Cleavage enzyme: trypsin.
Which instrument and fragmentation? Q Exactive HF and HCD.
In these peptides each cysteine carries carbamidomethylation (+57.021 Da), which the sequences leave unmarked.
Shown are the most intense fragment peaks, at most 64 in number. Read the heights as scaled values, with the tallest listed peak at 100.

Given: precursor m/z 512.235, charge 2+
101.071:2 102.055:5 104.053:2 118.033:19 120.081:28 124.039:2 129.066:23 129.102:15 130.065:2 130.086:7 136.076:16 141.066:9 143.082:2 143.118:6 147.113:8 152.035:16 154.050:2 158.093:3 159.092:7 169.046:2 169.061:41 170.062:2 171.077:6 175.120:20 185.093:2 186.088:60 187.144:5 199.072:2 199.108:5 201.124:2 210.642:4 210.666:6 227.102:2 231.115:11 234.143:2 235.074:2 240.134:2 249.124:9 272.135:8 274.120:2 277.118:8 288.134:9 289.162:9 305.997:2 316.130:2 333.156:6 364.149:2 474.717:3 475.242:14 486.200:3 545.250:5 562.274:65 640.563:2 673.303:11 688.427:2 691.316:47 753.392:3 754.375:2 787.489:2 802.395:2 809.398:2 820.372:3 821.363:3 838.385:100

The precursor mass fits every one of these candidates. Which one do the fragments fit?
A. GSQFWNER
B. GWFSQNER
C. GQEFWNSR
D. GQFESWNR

D. Totals of matched b and y ions: 1 for A, 1 for B, 4 for C and 8 for D.

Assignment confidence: 99%
Marked peaks: {"Imm-Q": 101.071, "Imm-E": 102.055, "Imm-F": 120.081, "a2": 158.093, "Imm-W": 159.092, "b2-NH3": 169.061, "y1": 175.120, "b2": 186.088, "int(FE-CO)": 249.124, "y2-NH3": 272.135, "int(SW)": 274.120, "int(FE)": 277.118, "y2": 289.162, "b3-NH3": 316.130, "b3": 333.156, "int(FES)": 364.149, "y7-H2O++": 474.717, "y3": 475.242, "y4-NH3": 545.250, "y4": 562.274, "y5-H2O": 673.303, "y5": 691.316, "y6-H2O": 820.372, "y6-NH3": 821.363, "y6": 838.385}